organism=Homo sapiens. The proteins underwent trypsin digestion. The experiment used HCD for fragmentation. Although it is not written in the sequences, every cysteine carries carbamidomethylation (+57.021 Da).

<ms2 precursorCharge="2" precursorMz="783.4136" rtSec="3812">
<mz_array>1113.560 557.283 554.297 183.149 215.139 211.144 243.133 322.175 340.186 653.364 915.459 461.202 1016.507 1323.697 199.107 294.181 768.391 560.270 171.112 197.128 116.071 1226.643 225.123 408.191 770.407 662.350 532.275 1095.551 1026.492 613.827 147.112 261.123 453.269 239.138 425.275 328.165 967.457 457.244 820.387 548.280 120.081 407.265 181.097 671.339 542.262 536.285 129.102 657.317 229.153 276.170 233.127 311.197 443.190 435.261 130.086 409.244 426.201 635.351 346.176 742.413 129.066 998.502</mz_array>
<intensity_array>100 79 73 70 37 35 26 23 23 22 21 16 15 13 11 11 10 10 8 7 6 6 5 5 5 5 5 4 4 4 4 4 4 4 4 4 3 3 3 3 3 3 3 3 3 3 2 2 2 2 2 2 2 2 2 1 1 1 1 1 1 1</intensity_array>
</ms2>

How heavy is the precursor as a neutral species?
It comes to 1564.813 Da, via (m/z − 1.00728) × 2.

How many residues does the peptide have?
The peptide is 13 residues long.

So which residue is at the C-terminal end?
Lysine, written K.

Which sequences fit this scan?
  ELPLPTFDVPYFK	very strong, 99%

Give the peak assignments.
immonium F 120.081
y1-H2O 129.102
y1-NH3 130.086
y1 147.112
internal-PT-CO 171.112
internal-PT-H2O 181.097
internal-LP-CO 183.149
internal-VP 197.128
internal-PT 199.107
internal-LP 211.144
a2 215.139
b2-H2O 225.123
internal-PY-CO 233.127
b2 243.133
internal-PY 261.123
y2-H2O 276.170
y2 294.181
b3-H2O 322.175
internal-PTF-H2O 328.165
b3 340.186
internal-PTF 346.176
internal-PYF 408.191
internal-PLPT 409.244
a4 425.275
b4-H2O 435.261
b4 453.269
y3 457.244
internal-PTFD 461.202
y4-H2O 536.285
y9-H2O^2 548.280
y4 554.297
y9^2 557.283
internal-PTFDV 560.270
y10^2 613.827
y5 653.364
y11^2 662.350
internal-PLPTFD 671.339
y6 768.391
y7 915.459
y8-H2O 998.502
y8 1016.507
y9-H2O 1095.551
y9 1113.560
y10 1226.643
y11 1323.697

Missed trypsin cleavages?
Missed cleavages: none.

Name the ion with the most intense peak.
What appears at m/z 1113.560 is y9, namely the last 9 residues (PTFDVPYFK), charge 1+.

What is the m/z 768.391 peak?
m/z 768.391 is y6: the last 6 residues (DVPYFK), charge 1+.